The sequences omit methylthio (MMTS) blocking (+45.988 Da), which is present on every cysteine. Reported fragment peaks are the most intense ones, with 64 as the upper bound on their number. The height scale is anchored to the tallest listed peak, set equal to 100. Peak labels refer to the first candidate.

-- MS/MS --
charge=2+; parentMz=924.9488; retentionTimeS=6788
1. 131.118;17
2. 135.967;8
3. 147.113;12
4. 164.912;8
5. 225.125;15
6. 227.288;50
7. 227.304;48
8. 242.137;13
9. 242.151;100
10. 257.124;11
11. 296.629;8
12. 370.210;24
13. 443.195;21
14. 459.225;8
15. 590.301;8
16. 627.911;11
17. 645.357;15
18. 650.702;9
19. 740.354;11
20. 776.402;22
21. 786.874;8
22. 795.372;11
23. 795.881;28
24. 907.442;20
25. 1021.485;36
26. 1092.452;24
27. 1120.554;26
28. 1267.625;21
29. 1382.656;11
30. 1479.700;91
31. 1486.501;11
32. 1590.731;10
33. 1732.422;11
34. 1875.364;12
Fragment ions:
| m/z | ion |
|---|---|
| 147.113 | y1 |
| 645.357 | y5 |
| 776.402 | y6 |
| 907.442 | y7 |
| 1021.485 | y8 |
| 1120.554 | y9 |
| 1267.625 | y10 |
| 1382.656 | y11 |
| 1479.700 | y12 |
| 740.354 | y12^2 |
| 242.151 | b2 |
| 370.210 | b3 |
| 1590.731 | y13-17 |
| 795.372 | y13-18^2 |
| 225.125 | b2-17 |
| 257.124 | internal QQ |
| 459.225 | internal PDFV |
Best candidate: LQQPDFVNMMQEIQK
Confidence: very strong
Chemical formula: C80H129N21O25S2
Calculated mass: 1847.8910 Da
Error: -4.3 ppm
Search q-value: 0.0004
Neutral mass: 1847.883 Da
Specificity: one end was not made by the enzyme

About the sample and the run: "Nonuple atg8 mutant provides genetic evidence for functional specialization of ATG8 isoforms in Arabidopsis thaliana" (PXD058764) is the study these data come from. Sample organism: Arabidopsis thaliana. Conditions of this sample: strain: Col-0; material: seedlings, 7-day-old; extract: streptavidin pull-down of biotinylated proteins, on-bead trypsin digest. Proteolytic enzyme: trypsin. The spectra come from Orbitrap Exploris 480, and fragmentation was by HCD.